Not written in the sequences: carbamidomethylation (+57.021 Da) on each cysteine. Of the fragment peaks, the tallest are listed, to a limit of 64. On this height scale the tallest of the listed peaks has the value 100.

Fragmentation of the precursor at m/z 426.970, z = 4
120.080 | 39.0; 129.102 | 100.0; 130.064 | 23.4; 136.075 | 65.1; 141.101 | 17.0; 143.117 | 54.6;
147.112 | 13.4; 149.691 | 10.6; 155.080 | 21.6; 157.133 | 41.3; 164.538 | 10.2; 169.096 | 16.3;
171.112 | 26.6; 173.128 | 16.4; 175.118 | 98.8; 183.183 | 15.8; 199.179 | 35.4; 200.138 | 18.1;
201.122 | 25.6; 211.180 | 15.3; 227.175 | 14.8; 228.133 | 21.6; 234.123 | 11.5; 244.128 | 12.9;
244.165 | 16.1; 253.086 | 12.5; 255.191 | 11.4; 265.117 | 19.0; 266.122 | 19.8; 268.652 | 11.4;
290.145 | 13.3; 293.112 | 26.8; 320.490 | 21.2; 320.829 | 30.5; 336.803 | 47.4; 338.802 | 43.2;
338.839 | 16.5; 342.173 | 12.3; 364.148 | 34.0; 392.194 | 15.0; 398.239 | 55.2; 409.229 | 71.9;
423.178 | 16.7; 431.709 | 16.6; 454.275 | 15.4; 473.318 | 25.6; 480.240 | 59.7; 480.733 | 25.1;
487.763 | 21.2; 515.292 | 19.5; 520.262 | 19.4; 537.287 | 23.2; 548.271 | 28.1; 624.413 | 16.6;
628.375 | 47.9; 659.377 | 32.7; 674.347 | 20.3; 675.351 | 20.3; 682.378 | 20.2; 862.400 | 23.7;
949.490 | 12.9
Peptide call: AIYEAVVPGMHQPHR - confident, 99%
Calculated mass: 1703.8566 Da | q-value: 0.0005 | Protein match: Photosynthesis system II assembly factor Ycf48/Hcf136-like domain-containing protein (NITMOv2_1373, A0A0K2GA26) | Residues: 529-543 | Protein's organism: Nitrospira moscoviensis | Neutral mass: 1703.851 Da
Assigned peaks: {"immonium Y": 136.08, "a2": 157.13, "y1": 175.12, "y8 3+": 320.49, "int. YEA": 364.15, "y3": 409.23, "int. PGMH": 423.18, "y7 2+": 431.71, "y8 2+": 480.24, "y4-NH3": 520.26, "y4": 537.29, "b5": 548.27, "y5": 674.35, "y7": 862.40}

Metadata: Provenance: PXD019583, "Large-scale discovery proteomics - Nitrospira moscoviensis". Taxon: Nitrospira moscoviensis. Conditions of this sample: run type: fraction series; strain: M-1; genome: NZ_CP011801.1; material: cells; medium: NOB mineral salts medium with nitrite; setting: membrane bioreactor, steady state; extract: soluble protein fraction, high pH reversed-phase fractionated; fraction: high pH fraction 5. enzyme=trypsin. Instrument used: Q Exactive.